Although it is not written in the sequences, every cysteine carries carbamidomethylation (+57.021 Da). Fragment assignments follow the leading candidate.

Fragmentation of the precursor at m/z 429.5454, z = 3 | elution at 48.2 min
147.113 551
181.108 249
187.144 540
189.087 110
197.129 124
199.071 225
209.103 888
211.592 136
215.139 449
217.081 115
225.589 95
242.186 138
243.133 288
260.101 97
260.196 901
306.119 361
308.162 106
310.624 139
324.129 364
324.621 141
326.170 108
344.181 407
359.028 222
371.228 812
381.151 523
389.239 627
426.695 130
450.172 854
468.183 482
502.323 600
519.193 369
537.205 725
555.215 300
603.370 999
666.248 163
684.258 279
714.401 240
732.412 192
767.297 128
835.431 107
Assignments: y1 +K (147.11), y2 +L (260.20), y3 +E (389.24), y4 +I (502.32), y5 +T (603.37), y6 +E (732.41), b2 +HA (209.10), b3 +D (324.13), b4 +G (381.15), b5 +S (468.18), b6 +S (555.22), b7 +E (684.26), y2-H2O (242.19), y3-H2O (371.23), y6-H2O (714.40), b3-H2O (306.12), b5-H2O (450.17), b5-H2O++ (225.59), b6-H2O (537.21), b7-H2O (666.25), b8-H2O (767.30), a2 (181.11), int. TI-CO (187.14), int. SE-CO (189.09), int. TI-H2O (197.13), int. SE-H2O (199.07), int. TI (215.14), int. SE (217.08), int. IE (243.13), int. ETI-H2O (326.17), int. ETI (344.18)
Ranked matches:
1. HADGSSETIELK, 0.99
Monoisotopic mass: 1285.6150 Da; Precursor error: -0.5 ppm; Cleavages seen: 10 of 11; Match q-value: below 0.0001; Protein: Aconitate hydratase A (leuC, Q6MJJ3); Organism: Bdellovibrio bacteriovorus; Neutral mass: 1285.614 Da; Order not shown by the fragments: H1-A2

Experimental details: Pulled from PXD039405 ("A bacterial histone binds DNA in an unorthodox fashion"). Sample conditions: organism: Bdellovibrio bacteriovorus; material: cells; extract: whole cell extract; method: Q Exactive, HCD, 120 min gradient. enzyme=trypsin. The fragmentation method was HCD.